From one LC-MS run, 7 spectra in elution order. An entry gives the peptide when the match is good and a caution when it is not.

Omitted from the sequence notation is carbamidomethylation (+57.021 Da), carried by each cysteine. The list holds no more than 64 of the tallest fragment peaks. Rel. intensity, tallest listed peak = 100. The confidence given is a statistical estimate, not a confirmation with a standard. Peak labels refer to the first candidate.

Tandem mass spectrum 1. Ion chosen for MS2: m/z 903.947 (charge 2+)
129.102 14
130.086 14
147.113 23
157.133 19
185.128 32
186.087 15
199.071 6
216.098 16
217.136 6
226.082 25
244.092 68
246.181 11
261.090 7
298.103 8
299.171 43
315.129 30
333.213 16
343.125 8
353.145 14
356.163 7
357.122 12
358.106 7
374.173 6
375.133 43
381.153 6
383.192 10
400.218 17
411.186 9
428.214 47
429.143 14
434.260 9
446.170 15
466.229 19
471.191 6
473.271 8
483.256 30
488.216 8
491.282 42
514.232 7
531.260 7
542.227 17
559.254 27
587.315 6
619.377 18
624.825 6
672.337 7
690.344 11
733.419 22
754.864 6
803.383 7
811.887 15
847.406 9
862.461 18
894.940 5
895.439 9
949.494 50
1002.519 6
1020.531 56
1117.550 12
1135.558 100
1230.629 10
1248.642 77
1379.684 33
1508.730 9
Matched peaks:
* 129.102 = y1-H2O
* 130.086 = y1-NH3
* 147.113 = y1
* 157.133 = a2
* 185.128 = b2
* 186.087 = internal-AN
* 216.098 = internal-NE-CO
* 226.082 = internal-NE-H2O
* 244.092 = internal-NE
* 246.181 = y2
* 261.090 = internal-EM
* 299.171 = b3
* 315.129 = internal-ANE
* 333.213 = y3
* 356.163 = internal-EML-H2O
* 357.122 = internal-NEM-H2O
* 374.173 = internal-EML
* 375.133 = internal-NEM
* 400.218 = a4
* 411.186 = b4-NH3
* 428.214 = b4
* 434.260 = y4
* 446.170 = internal-ANEM
* 473.271 = y5-H2O
* 488.216 = internal-NEML
* 491.282 = y5
* 531.260 = a5
* 542.227 = b5-NH3
* 559.254 = b5
* 619.377 = y6
* 624.825 = y12++
* 672.337 = b6
* 690.344 = y13++
* 733.419 = y7
* 754.864 = y14++
* 811.887 = y15++
* 847.406 = y16++
* 862.461 = y8
* 894.940 = parent-H2O++
* 895.439 = parent-NH3++
* 949.494 = y9
* 1002.519 = y10-H2O
* 1020.531 = y10
* 1117.550 = y11-H2O
* 1135.558 = y11
* 1230.629 = y12-H2O
* 1248.642 = y12
* 1379.684 = y13
* 1508.730 = y14
Rank 1: LANEMLDASENKGTSVK
Confidence: very strong
Protein match: Small ribosomal subunit protein uS7 (rpsG, B6EPR6) | Taxon: Aliivibrio salmonicida

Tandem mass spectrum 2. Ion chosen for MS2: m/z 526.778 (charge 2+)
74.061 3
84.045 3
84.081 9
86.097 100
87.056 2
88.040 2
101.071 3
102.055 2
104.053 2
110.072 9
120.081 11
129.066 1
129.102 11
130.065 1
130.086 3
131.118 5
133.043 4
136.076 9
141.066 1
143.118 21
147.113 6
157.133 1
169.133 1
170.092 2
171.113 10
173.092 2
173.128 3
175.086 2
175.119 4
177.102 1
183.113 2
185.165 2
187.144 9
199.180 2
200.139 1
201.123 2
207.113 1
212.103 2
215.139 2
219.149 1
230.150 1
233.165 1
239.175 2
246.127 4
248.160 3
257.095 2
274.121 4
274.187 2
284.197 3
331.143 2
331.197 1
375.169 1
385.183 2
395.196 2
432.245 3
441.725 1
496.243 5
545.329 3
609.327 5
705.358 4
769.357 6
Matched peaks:
* 74.061 = imm T
* 84.081 = imm K-NH3
* 86.097 = imm L/I
* 104.053 = imm M
* 129.102 = y1-H2O
* 130.086 = y1-NH3
* 133.043 = imm C(cam)
* 143.118 = a2
* 147.113 = y1
* 171.113 = b2
* 187.144 = internal-LT-CO
* 215.139 = internal-LT
* 230.150 = y2-H2O
* 246.127 = internal-IC-CO
* 248.160 = y2
* 274.121 = internal-IC
* 284.197 = b3
* 331.197 = y3-CH4SO
* 375.169 = internal-CLT
* 385.183 = y6++
* 395.196 = y3
* 432.245 = y4-CH4SO
* 441.725 = y7++
* 496.243 = y4
* 545.329 = y5-CH4SO
* 609.327 = y5
* 705.358 = y6-CH4SO
* 769.357 = y6
Rank 1: GLICLTM(+15.99)TK
Confidence: very strong
Protein match: 3,4-dihydroxy-2-butanone 4-phosphate synthase (ribBA, B6EI98) | Taxon: Aliivibrio salmonicida

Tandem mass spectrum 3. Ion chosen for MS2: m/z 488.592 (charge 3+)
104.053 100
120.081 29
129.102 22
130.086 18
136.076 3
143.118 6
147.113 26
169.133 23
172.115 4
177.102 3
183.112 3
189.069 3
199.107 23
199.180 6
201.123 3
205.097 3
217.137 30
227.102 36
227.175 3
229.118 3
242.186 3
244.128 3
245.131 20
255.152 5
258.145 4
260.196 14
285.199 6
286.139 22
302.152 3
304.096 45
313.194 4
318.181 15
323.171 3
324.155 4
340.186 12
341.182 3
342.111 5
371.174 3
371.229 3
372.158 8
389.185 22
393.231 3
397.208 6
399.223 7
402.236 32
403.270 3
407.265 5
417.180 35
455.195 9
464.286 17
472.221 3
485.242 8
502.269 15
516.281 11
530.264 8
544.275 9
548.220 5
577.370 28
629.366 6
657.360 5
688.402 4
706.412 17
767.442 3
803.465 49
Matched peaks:
* 104.053 = imm M
* 120.081 = imm F
* 129.102 = y1-H2O
* 130.086 = y1-NH3
* 147.113 = y1
* 177.102 = internal-GF-CO
* 189.069 = internal-MG
* 199.107 = internal-PE-CO
* 201.123 = internal-DL-CO
* 205.097 = internal-GF
* 217.137 = a2
* 227.102 = internal-PE
* 229.118 = internal-DL
* 242.186 = y2-H2O
* 245.131 = b2
* 260.196 = y2
* 286.139 = internal-GDL
* 302.152 = b3
* 304.096 = internal-MGD
* 318.181 = internal-LGF
* 340.186 = internal-PEL
* 389.185 = a4
* 393.231 = y7-H2O++
* 397.208 = internal-PELG
* 402.236 = y7++
* 407.265 = y3
* 417.180 = b4
* 464.286 = y4
* 502.269 = a5
* 530.264 = b5
* 544.275 = internal-PELGF
* 577.370 = y5
* 657.360 = internal-PELGFL
* 688.402 = y6-H2O
* 706.412 = y6
* 803.465 = y7
Rank 1: IMGDLMPELGFLK
Confidence: very strong
Protein match: Exported protein (VSAL_I2192, B6EIK7) | Taxon: Aliivibrio salmonicida

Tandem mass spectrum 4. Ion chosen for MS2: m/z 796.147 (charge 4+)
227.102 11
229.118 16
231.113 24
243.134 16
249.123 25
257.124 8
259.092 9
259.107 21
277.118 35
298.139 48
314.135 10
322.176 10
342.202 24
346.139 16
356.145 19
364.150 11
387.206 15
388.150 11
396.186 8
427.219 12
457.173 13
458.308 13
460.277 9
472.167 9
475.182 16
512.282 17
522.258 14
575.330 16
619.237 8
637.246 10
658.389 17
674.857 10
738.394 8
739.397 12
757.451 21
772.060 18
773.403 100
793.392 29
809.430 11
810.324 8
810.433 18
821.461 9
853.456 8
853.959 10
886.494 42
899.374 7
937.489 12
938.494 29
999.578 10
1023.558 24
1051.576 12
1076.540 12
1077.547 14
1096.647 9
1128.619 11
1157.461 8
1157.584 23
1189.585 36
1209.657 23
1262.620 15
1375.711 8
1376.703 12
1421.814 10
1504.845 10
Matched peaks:
* 342.202 = b3
* 346.139 = internal-FES-H2O
* 356.145 = internal-PEE
* 364.150 = internal-FES
* 458.308 = y4
* 512.282 = y9++
* 658.389 = y6
* 757.451 = y7
* 793.392 = y20+++
* 810.324 = internal-PEEMWH
* 821.461 = y15-CH4SO++
* 853.456 = y15++
* 853.959 = y15++ 13C
* 886.494 = y8
* 937.489 = y16-H2O++
* 1023.558 = y9
* 1076.540 = y18++
* 1157.584 = y20-CH4SO++
* 1189.585 = y20++
* 1209.657 = y11
* 1421.814 = y13
* 1504.845 = y14-CH4SO
Rank 1: VIEFESVPEEMWHM(+15.99)LVSVHEVAEIAVR
Confidence: moderate
Also possible: VIEFESVPEEM(+15.99)WHMLVSVHEVAEIAVR, very weak
These differ only in where the modification sits.
Protein match: DUF3069 domain-containing protein (VSAL_II0586, B6ERK7) | Taxon: Aliivibrio salmonicida

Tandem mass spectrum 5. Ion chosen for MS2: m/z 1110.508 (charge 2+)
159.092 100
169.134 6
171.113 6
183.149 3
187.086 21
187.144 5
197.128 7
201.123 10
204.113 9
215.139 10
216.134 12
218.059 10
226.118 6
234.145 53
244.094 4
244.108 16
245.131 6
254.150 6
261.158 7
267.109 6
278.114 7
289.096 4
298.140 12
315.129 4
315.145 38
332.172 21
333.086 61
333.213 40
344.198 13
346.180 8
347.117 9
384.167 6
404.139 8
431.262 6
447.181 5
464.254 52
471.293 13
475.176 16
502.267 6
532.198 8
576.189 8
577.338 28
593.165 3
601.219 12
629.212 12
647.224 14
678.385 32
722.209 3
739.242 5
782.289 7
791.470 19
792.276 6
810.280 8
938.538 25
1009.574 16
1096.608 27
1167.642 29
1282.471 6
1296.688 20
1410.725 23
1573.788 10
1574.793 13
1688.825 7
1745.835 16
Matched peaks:
* 159.092 = imm W
* 187.144 = internal-LT-CO
* 197.128 = internal-LT-H2O
* 215.139 = internal-LT
* 216.134 = y2-H2O
* 218.059 = internal-CG
* 234.145 = y2
* 244.094 = internal-NE
* 244.108 = internal-GW
* 245.131 = internal-LM
* 261.158 = internal-FL
* 278.114 = internal-YN
* 315.129 = internal-NEA
* 315.145 = b3
* 333.086 = internal-CGD
* 333.213 = y3
* 344.198 = internal-LMV
* 346.180 = internal-TLM
* 347.117 = internal-WC
* 404.139 = internal-GWC
* 447.181 = a4
* 464.254 = y4
* 475.176 = b4
* 532.198 = b5
* 577.338 = y5
* 629.212 = b6-H2O
* 647.224 = b6
* 678.385 = y6
* 782.289 = a7
* 791.470 = y7
* 792.276 = b7-H2O
* 810.280 = b7
* 938.538 = y8
* 1009.574 = y9
* 1096.608 = y10
* 1167.642 = y11
* 1282.471 = b12
* 1296.688 = y12
* 1410.725 = y13
* 1573.788 = y14
* 1574.793 = y14 13C
* 1688.825 = y15
* 1745.835 = y16
Rank 1: AGWCGDYNEASAFLTLMVSK
Confidence: very strong
Protein match: Oligopeptide transport system permease protein B (oppA, B6EH49) | Taxon: Aliivibrio salmonicida

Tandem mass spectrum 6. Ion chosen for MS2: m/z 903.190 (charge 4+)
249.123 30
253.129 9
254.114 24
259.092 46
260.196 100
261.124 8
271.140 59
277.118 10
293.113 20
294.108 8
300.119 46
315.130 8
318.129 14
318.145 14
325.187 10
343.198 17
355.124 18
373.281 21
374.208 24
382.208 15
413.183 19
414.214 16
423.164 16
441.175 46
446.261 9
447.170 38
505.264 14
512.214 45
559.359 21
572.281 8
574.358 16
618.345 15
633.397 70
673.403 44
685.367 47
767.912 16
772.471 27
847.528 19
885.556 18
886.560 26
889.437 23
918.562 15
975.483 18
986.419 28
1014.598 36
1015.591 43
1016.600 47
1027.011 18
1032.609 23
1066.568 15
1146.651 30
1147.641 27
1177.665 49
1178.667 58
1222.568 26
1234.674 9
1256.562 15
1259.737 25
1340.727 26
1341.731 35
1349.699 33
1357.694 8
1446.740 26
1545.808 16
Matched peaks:
* 253.129 = b3-H2O
* 254.114 = b3-NH3
* 260.196 = y2
* 271.140 = b3
* 315.130 = internal-QDA
* 446.261 = y4
* 574.358 = y5
* 1016.600 = y9
* 1027.011 = y18++
* 1147.641 = y10
* 1234.674 = y11
* 1256.562 = b11
* 1349.699 = y12
Rank 1: NGVEEIQHYGELSTFEQDALDSMLDTLKADIK
Confidence: strong
Protein match: Malate dehydrogenase (mdh, B6EL39) | Taxon: Aliivibrio salmonicida

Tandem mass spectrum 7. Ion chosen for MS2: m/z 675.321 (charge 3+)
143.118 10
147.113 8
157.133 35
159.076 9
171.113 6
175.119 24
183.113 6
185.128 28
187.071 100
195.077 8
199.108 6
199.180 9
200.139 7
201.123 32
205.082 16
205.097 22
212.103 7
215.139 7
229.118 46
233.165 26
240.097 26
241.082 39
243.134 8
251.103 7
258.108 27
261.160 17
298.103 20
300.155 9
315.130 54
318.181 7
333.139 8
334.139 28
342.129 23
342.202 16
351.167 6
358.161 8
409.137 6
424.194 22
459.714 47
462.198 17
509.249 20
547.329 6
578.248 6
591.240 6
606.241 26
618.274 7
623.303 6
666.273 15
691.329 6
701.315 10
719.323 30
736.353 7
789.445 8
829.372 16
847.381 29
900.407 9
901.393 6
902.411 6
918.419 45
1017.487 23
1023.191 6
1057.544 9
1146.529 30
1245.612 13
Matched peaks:
* 171.113 = a2
* 187.071 = y2-H2O
* 199.108 = b2
* 205.082 = y2
* 300.155 = a3
* 315.130 = y3-H2O
* 318.181 = internal-IFG
* 333.139 = y3
* 334.139 = internal-FGE
* 342.129 = internal-PED
* 342.202 = internal-EVI
* 462.198 = internal-FGEQ
* 578.248 = a5
* 606.241 = b5
* 618.274 = internal-PEDYL
* 666.273 = y6
* 691.329 = a6
* 701.315 = b6-H2O
* 719.323 = b6
* 829.372 = b7-H2O
* 847.381 = b7
* 900.407 = b8-H2O
* 901.393 = b8-NH3
* 918.419 = b8
* 1017.487 = b9
* 1146.529 = b10
Rank 1: TPEDYLQAVEVIFGEQEG
Confidence: very strong
Protein match: DNA-binding transcriptional repressor CapW winged helix-turn-helix domain-containing protein (VSAL_p840_30, B6ET01) | Taxon: Aliivibrio salmonicida

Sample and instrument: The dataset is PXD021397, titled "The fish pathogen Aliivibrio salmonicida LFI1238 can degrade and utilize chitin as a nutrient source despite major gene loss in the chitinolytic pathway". The sample derives from Aliivibrio salmonicida LFI1238. Sample details: strain: LFI1238; medium: minimal medium with 1% beta-chitin as sole carbon source; time: mid-exponential phase. Proteins were subjected to digestion with trypsin. The instrument was Q Exactive, and the fragmentation method was HCD.